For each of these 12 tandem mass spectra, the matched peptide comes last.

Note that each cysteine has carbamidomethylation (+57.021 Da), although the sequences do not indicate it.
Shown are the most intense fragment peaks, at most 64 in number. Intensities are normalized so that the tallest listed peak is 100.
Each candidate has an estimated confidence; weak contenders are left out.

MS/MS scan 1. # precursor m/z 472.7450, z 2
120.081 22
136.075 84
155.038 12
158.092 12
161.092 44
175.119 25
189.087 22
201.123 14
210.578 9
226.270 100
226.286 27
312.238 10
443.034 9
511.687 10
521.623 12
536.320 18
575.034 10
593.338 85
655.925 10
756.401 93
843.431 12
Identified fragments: y1 +R at 175.119, y4 +TFL at 536.320, y5 +G at 593.338, y6 +Y at 756.401, y7 +S at 843.431, b2 +TS at 189.087, y1-NH3 at 158.092, a2 at 161.092, immonium F at 120.081, immonium Y at 136.075
Potential peptides: {"TSYGTFLR": "highly likely, 95%", "TSYGTFIR": "less likely, 5%"}
The sequence fits with Ile and with Leu.
Matched intensity: 65%; Backbone bonds with an ion: 5 of 7; Neutral mass: 943.475 Da

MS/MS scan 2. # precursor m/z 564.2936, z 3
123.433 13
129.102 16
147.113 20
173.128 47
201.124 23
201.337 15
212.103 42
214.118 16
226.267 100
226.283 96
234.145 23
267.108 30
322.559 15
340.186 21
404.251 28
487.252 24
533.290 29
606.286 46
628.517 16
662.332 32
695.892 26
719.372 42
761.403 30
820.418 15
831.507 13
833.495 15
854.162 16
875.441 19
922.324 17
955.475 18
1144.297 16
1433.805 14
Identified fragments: y1 +K at 147.113, y2 +S at 234.145, y4 +GL at 404.251, y5 +E at 533.290, y6 +E at 662.332, y7 +V at 761.403, y8 +N at 875.441, b2 +EH at 267.108, b5 +PEL at 606.286, b6 +L at 719.372, y1-H2O at 129.102, y9-NH3 at 955.475, internal-PEL at 340.186
Potential peptides: {"EHPELLPNVEEGLSK": "almost certain, 99%"}
Matched intensity: 39%; Backbone bonds with an ion: 10 of 14; Neutral mass: 1689.859 Da

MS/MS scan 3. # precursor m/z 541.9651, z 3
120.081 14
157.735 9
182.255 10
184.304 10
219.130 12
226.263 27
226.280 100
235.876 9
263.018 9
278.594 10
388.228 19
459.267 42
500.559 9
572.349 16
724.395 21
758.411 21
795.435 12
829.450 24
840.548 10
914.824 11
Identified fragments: y4 at 388.228, y5 +A at 459.267, y6 +L at 572.349, y8 +GE at 758.411, y9 +A at 829.450, b8 at 724.395, b9 +A at 795.435
Potential peptides: {"VGGKGPDLAAGELAAAAR": "highly likely, 90%"}
Matched intensity: 39%; Backbone bonds with an ion: 6 of 17; Neutral mass: 1622.873 Da

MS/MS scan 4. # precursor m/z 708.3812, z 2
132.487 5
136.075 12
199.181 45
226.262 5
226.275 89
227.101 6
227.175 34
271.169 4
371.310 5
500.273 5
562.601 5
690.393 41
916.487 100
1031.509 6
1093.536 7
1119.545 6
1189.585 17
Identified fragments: y6 at 690.393, y8 +PE at 916.487, y9 +D at 1031.509, y11 +AS at 1189.585, b2 +LL at 227.175, b5 +ASD at 500.273, a2 at 199.181, internal-PE at 227.101
Potential peptides: {"LLASDPEPGTIFR": "highly likely, 90%"}
Matched intensity: 65%; Backbone bonds with an ion: 4 of 12; Neutral mass: 1414.748 Da

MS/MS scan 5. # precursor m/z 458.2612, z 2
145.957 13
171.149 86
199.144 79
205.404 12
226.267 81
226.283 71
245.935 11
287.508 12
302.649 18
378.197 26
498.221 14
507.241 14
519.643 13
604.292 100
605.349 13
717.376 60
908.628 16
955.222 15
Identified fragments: y4 at 378.197, y5 +E at 507.241, y6 +P at 604.292, y6++ at 302.649, y7 +L at 717.376, b2 +VV at 199.144, a2 at 171.149
Potential peptides: {"VVLPEGSSK": "almost certain, 99%"}
Matched intensity: 59%; Backbone bonds with an ion: 4 of 8; Neutral mass: 914.508 Da

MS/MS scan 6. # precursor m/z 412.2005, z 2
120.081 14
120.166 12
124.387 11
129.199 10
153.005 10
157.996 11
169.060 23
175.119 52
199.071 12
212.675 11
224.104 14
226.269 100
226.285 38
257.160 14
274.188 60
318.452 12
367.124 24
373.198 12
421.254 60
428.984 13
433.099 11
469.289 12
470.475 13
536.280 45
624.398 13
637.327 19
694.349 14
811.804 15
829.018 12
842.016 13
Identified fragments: y1 +R at 175.119, y2 +V at 274.188, y3 +F at 421.254, y4 +D at 536.280, y5 +T at 637.327, y6 +G at 694.349, y2-NH3 at 257.160, b2-H2O at 169.060, immonium F at 120.081
Potential peptides: {"EGTDFVR": "almost certain, 99%"}
Matched intensity: 44%; Backbone bonds with an ion: 6 of 6; Neutral mass: 822.386 Da

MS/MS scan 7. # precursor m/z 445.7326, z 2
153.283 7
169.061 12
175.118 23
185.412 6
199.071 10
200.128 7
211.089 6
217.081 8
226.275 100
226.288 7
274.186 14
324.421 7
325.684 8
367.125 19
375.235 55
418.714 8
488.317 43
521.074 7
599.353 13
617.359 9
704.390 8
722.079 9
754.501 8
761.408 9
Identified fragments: y1 +R at 175.118, y2 +V at 274.186, y3 +T at 375.235, y4 +L at 488.317, y5 +E at 617.359, y6 +S at 704.390, y7 +G at 761.408, y5-H2O at 599.353, b2-H2O at 169.061, internal-SE-H2O at 199.071, internal-SE at 217.081
Potential peptides: {"EGSELTVR": "almost certain, 99%"}
Matched intensity: 51%; Backbone bonds with an ion: 7 of 7; Neutral mass: 889.451 Da

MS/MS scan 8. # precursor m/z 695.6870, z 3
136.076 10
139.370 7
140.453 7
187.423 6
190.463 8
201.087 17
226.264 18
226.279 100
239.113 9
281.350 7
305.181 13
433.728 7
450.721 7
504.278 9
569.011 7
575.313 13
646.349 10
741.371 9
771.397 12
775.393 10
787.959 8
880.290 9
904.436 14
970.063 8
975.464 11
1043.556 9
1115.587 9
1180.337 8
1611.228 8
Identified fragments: y3 +SAK at 305.181, y5 +AQ at 504.278, y6 +A at 575.313, y7 +A at 646.349, y8 +E at 775.393, y9 +E at 904.436, y10 +A at 975.464, b2 +EA at 201.087, b7 at 741.371
Potential peptides: {"EALEALNLQQAEEAAAQSAK": "highly likely, 90%"}
Matched intensity: 28%; Backbone bonds with an ion: 9 of 19; Neutral mass: 2084.039 Da

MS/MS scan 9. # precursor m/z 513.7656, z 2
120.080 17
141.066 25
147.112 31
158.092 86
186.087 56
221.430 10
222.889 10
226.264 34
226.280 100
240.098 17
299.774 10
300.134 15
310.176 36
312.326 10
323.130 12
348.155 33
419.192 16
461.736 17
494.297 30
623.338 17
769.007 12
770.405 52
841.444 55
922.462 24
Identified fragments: y1 +K at 147.112, y2 +Y at 310.176, y4 +AL at 494.297, y5 +E at 623.338, y6 +F at 770.405, y7 +A at 841.444, b2 +NA at 186.087, b3-NH3 at 240.098, a2 at 158.092, internal-AFE at 348.155, internal-AAFE at 419.192, immonium F at 120.080
Potential peptides: {"NAAFEALYK": "almost certain, 99%"}
Matched intensity: 62%; Backbone bonds with an ion: 6 of 8; Neutral mass: 1025.517 Da

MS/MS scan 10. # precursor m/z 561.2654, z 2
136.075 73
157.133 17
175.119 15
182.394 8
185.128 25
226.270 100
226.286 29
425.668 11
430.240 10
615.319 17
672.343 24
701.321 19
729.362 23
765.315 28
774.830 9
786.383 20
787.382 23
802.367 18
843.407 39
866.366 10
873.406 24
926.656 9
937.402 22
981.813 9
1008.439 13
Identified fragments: y1 +R at 175.119, y6 at 765.315, y7 +T at 866.366, y8 +A at 937.402, y9 +A at 1008.439, b2 +LA at 185.128, y6-CH4SO at 701.321, y7-CH4SO at 802.367, y8-CH4SO at 873.406, a2 at 157.133
Potential peptides: {"LAATGEM(+15.99)QER": "almost certain, 99%"}
Matched intensity: 32%; Backbone bonds with an ion: 5 of 9; Neutral mass: 1120.516 Da

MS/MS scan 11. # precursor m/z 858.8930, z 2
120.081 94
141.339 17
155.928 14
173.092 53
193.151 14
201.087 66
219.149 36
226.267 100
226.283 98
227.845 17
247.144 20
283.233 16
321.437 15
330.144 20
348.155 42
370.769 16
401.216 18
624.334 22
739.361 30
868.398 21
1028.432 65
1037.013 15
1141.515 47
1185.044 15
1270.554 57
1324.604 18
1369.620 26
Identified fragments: y5 at 624.334, y6 +D at 739.361, y7 +E at 868.398, y8 +C at 1028.432, y9 +L at 1141.515, y10 +E at 1270.554, y11 +V at 1369.620, b2 +EA at 201.087, b3 +F at 348.155, b3-H2O at 330.144, a2 at 173.092, internal-FV-CO at 219.149, internal-FV at 247.144, immonium F at 120.081
Potential peptides: {"EAFVELCEDSYVQK": "almost certain, 99%"}
Matched intensity: 62%; Backbone bonds with an ion: 8 of 13; Neutral mass: 1715.771 Da

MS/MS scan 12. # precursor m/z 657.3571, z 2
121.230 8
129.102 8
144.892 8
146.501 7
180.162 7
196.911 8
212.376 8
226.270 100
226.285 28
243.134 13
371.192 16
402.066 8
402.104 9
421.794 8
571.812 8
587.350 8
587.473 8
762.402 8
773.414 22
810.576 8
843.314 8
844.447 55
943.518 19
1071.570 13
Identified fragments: y5 at 587.350, y7 +GE at 773.414, y8 +A at 844.447, y9 +V at 943.518, y10 +Q at 1071.570, b2 +LE at 243.134, b3 +Q at 371.192
Potential peptides: {"LEQVAGEVEALR": "highly likely, 90%"}
Matched intensity: 37%; Backbone bonds with an ion: 5 of 11; Neutral mass: 1312.700 Da

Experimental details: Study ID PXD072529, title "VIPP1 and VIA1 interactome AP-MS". Species listed for the study: Synechocystis sp. PCC 6803 and Chlamydomonas reinhardtii. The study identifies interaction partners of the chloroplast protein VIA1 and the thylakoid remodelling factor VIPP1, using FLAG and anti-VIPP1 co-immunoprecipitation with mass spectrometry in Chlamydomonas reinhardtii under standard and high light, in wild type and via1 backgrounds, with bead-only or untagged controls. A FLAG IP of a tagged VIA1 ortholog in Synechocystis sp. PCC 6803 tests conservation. Recorded for this sample: extract: co-immunoprecipitation eluate, in-gel trypsin digest. enzyme=trypsin. Acquired with HCD fragmentation.